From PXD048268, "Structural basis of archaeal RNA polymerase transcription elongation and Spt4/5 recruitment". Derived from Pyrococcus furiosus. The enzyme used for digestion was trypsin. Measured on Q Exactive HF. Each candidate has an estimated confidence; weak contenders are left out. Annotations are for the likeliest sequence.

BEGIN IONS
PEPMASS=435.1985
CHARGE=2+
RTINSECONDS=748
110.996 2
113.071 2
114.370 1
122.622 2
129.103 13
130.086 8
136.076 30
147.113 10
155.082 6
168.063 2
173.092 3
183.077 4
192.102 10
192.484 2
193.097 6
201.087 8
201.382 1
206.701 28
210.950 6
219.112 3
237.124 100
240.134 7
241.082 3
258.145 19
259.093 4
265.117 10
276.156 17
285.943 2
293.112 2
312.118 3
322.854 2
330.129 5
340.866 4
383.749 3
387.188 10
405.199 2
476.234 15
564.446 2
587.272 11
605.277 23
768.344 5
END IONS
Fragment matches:
147.113 y(1)
276.156 y(2)
405.199 y(3)
476.234 y(4)
605.277 y(5)
768.344 y(6)
265.117 b(2)
129.103 y(1)-H2O
130.086 y(1)-NH3
258.145 y(2)-H2O
387.188 y(3)-H2O
587.272 y(5)-H2O
237.124 a(2)
173.092 int(EA-CO)
183.077 int(EA-H2O)
201.087 int(EA)
241.082 int(EE-H2O)
259.093 int(EE)
293.112 int(YE)
312.118 int(EAE-H2O)
330.129 int(EAE)
136.076 immonium Y
Rank 1: TYEAEEK (prob. 99%)
PTMs: none
Monoisotopic mass: 868.3814 Da
Intensity explained: 77%
Protein match: DNA-directed RNA polymerase subunit beta (PF1564, Q8U0M3)
Position in protein: 754-760
Protein's organism: Pyrococcus furiosus
Measured neutral mass: 868.382 Da